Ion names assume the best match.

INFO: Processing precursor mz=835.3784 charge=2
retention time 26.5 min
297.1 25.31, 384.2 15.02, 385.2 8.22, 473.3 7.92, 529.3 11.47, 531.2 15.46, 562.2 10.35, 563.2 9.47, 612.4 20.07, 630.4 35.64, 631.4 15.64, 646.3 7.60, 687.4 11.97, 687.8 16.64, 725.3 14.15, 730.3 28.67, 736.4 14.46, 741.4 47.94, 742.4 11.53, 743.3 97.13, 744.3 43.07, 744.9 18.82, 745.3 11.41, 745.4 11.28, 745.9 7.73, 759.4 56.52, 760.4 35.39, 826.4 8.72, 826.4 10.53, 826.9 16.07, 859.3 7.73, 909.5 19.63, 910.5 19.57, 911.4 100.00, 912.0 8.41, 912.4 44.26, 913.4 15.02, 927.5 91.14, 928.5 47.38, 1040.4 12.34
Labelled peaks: 297.1 y2 +DY; 384.2 y3 +S; 531.2 y4 +F; 646.3 y5 +D; 743.3 y6 +P; 911.4 y8 +PA; 1040.4 y9 +E; 630.4 b6; 759.4 b7 +E; 927.5 b9 +PA; 687.4 b13^2; 744.9 b14^2 +D; 725.3 y6-18; 612.4 b6-18; 741.4 b7-18; 909.5 b9-18; 826.4 precursor-18^2; 631.4 b6 M+1; 744.3 y6 M+1; 760.4 b7 M+1; 928.5 b9 M+1
Peptide candidates:
* ETKLSAEPAPDFSDY: confident
Modifications: none | Theoretical neutral mass: 1668.7519 Da | Intensity explained: 73% | Bonds covered: 8 of 14 | Organism: Homo sapiens | Observed mass: 1668.742 Da | Peptide ends: one end was not made by the enzyme

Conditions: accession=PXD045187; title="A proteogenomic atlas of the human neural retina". Origin (species): Homo sapiens. Proteogenomic atlas of the healthy human neural retina, combining long-read RNA sequencing, whole-genome sequencing and shotgun proteomics to find novel transcript and protein isoforms. Neural retina from three donors without visual impairment was digested with several proteases to maximise coverage and searched against a custom database of predicted novel open reading frames. Experimental condition: material: neural retina; clinical group: healthy (no visual impairment). Enzymatic digestion was performed using chymotrypsin. The data come from timsTOF Pro 2. Fragment m/z values are accurate only to about 0.5.